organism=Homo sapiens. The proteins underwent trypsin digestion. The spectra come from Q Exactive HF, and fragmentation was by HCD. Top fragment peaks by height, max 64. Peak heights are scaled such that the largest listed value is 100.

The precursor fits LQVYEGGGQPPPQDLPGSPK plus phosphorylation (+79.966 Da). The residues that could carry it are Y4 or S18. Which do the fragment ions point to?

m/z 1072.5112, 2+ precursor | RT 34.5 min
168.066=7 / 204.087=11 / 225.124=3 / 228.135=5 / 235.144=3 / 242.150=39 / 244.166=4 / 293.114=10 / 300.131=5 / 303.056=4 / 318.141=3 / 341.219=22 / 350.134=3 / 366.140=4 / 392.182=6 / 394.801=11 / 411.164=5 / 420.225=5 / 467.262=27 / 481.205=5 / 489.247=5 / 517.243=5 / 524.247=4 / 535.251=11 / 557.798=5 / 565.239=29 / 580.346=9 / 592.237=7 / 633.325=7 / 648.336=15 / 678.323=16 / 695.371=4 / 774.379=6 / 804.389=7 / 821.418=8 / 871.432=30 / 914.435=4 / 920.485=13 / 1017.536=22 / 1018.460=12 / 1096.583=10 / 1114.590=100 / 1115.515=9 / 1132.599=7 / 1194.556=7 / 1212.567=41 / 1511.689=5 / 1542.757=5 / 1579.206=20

Position of the modification: S18. Written out: LQVYEGGGQPPPQDLPGS(+79.97)PK. For y5 at 565.239, y6 at 678.323 and y11 at 1212.567, S18 gives a match and placement on Y4 gives none.

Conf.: very high
Peak identities: b2-NH3 225.124, internal QV 228.135, b2 242.150, y2 244.166, internal YE 293.114, internal GGGQ 300.131, b3 341.219, internal YEG 350.134, internal VYE 392.182, y3 411.164, internal QPPP 420.225, y5-H3PO4 467.262, internal PPPQD 535.251, y11-H3PO4++ 557.798, y5 565.239, y6-H3PO4 580.346, b5 633.325, internal PPPQDL 648.336, y6 678.323, y7-H3PO4 695.371, b8 804.389, b9-H2O 914.435, y9-H3PO4 920.485, y10-H3PO4 1017.536, y9 1018.460, y11-H3PO4 1114.590, y10 1115.515, y11-H2O 1194.556, y11 1212.567, y15 1511.689, y16-H3PO4 1542.757